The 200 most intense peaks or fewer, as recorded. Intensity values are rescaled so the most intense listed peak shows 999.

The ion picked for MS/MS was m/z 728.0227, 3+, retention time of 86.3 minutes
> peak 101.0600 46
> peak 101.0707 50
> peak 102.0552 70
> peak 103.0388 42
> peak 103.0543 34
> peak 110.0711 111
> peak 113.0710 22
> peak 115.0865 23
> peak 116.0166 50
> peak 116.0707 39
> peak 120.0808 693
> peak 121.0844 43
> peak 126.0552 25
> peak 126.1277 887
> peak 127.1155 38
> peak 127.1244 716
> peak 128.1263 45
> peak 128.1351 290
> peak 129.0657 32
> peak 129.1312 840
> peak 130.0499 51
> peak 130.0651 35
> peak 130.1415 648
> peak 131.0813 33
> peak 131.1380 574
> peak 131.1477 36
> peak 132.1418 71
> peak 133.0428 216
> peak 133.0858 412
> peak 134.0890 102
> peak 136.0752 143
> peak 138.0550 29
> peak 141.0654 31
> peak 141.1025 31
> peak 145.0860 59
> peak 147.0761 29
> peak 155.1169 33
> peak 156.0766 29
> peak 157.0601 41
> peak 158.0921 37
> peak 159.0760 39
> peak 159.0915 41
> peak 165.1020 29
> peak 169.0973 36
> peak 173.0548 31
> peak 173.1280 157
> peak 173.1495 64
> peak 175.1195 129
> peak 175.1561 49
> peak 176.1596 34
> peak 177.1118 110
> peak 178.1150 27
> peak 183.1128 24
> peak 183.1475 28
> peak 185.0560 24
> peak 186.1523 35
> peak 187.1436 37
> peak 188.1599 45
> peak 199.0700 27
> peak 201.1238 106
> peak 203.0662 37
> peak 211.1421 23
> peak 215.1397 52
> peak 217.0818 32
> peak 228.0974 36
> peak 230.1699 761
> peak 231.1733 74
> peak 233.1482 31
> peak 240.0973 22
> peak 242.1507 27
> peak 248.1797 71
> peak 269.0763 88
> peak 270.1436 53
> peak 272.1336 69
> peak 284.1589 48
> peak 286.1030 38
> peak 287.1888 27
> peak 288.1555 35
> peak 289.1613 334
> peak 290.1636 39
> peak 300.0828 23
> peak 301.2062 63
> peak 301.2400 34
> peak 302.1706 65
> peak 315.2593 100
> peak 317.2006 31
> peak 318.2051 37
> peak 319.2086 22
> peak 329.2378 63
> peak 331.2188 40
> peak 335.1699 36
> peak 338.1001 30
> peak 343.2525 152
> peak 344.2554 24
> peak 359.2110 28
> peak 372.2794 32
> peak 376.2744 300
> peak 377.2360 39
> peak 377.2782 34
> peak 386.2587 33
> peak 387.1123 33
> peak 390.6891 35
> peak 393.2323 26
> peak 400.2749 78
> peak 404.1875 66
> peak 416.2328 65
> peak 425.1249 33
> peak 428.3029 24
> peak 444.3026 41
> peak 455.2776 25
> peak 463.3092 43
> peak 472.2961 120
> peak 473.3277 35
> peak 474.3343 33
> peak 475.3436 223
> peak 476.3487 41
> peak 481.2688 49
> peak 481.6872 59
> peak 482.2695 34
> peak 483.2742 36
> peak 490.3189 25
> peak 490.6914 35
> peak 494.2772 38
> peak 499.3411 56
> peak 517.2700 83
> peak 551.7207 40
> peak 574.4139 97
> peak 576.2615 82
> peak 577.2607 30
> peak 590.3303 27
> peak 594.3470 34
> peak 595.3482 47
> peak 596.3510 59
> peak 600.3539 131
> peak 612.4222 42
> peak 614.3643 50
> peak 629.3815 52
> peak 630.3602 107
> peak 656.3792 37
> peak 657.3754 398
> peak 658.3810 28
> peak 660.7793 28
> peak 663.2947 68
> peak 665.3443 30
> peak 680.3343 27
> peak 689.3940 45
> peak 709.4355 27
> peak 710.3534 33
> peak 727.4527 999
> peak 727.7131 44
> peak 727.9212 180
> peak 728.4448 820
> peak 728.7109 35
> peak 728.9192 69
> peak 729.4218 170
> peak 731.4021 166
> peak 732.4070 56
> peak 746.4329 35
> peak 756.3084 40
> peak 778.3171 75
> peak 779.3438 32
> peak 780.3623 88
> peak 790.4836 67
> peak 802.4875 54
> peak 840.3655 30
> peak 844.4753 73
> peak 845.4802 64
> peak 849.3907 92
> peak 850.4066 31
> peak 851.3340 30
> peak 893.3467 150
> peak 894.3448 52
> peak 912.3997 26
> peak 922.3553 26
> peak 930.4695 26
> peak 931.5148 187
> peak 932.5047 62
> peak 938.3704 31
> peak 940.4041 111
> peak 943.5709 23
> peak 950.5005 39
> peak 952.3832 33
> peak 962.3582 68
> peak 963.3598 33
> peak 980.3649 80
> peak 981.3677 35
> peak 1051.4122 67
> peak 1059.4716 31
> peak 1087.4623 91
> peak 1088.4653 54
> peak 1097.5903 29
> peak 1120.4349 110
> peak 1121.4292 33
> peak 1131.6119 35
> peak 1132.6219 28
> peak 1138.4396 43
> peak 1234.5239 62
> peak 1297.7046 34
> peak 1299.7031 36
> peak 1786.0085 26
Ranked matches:
  (+229.16)-GEC(+57.02)SDDSASISLTLLDNR - near certain, 99%
Modifications: a TMT 6/10/11-plex tag on the N-terminus and carbamidomethylation on C3
Mass error: +1.8 ppm
Intensity explained: 43%
Cleavages seen: 17 of 17
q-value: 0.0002
Observed mass: 2181.046 Da
Residues the ladder does not order: none
What each peak is:
ion	m/z
reporter	126.1277
reporter	129.1312
tag ion	230.1699
reporter	127.1244
reporter	130.1415
reporter	131.1380
y2	289.1613
reporter	128.1351
immonium C(cam)	133.0428
y8	931.5148
y6	731.4021
b6	893.3467
y1	175.1195
b9-H2O	1120.4349
y5	630.3602
y4	517.2700
b3	576.2615
b7	980.3649
b5	778.3171
tag ion isotope	231.1733
y7	844.4753
reporter isotope	132.1418
immonium E	102.0552
y2-NH3	272.1336
b7-H2O	962.3582
b4	663.2947
b8	1051.4122
y3	404.1875
internal-SLT	302.1706
b2	416.2328
y7 isotope	845.4802
y2++	145.0860
y6 isotope	732.4070
internal-SIS-H2O	270.1436
b6 isotope	894.3448
internal-SLT-H2O	284.1589
reporter	128.1263
b9	1138.4396
y2 isotope	290.1636
y1-NH3	158.0921
reporter	131.1477
internal-SIS	288.1555
b7 isotope	981.3677
y10	1131.6119
b7-H2O isotope	963.3598
a7	952.3832
b9-H2O isotope	1121.4292
b3 isotope	577.2607
y10 isotope	1132.6219
b1	287.1888

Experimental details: The sample derives from Equus caballus. Saliva collected by Salivette; acetone precipitation, DTT reduction, iodoacetamide alkylation, trypsin digestion, TMT 6-plex labelling with pooled internal standard; nano-LC (UltiMate 3000 RSLCnano) with Q Exactive Plus MS/MS. Conditions of this sample: material: saliva; mixed conditions: acute abdominal disease and healthy horses with pooled internal standard. The proteins were cleaved with trypsin. The spectra were recorded on Q Exactive Plus.